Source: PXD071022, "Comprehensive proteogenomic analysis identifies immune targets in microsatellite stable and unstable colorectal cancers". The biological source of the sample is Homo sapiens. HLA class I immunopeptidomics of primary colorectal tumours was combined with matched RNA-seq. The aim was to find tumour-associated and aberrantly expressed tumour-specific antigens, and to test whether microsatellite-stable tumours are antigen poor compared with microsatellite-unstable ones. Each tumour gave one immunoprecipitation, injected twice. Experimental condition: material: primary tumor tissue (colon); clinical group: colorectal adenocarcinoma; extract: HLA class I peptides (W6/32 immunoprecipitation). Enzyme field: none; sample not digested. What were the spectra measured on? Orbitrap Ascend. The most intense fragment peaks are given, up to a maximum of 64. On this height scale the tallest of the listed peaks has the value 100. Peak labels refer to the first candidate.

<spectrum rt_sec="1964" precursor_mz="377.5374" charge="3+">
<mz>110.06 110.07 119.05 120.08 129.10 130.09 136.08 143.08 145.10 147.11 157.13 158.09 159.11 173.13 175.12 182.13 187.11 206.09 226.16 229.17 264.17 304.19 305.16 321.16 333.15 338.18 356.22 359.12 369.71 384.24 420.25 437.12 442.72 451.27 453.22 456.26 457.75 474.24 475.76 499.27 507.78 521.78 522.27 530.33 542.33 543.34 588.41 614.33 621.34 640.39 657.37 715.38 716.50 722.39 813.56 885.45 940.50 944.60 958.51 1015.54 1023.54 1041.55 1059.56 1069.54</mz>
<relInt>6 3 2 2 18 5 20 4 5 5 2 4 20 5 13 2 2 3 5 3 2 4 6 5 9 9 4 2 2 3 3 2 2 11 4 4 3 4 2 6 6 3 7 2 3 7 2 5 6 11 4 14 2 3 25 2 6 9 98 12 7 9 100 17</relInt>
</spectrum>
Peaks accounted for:
y1 175.12
y2 338.18
y3 451.27
y4 614.33
y5 715.38
y7 958.51
y8 1059.56
y1-NH3 158.09
y2-NH3 321.16
y7-H2O 940.50
y8-H2O 1041.55
b5-H2O 499.27
a2 145.10
immonium Y 136.08
Top hit: ATSRTYLYR (high, 99%)
Formula: C50H79N15O15 | Theoretical neutral mass: 1129.5880 Da | Intensity explained: 53% | Bond coverage: 7 of 8 | Source protein: tRNA pseudouridine synthase-like 1 (PUSL1, Q8N0Z8) | Residues: 125-133 | Organism: Homo sapiens | Observed mass: 1129.590 Da | Stretches of unproven order: S3-R4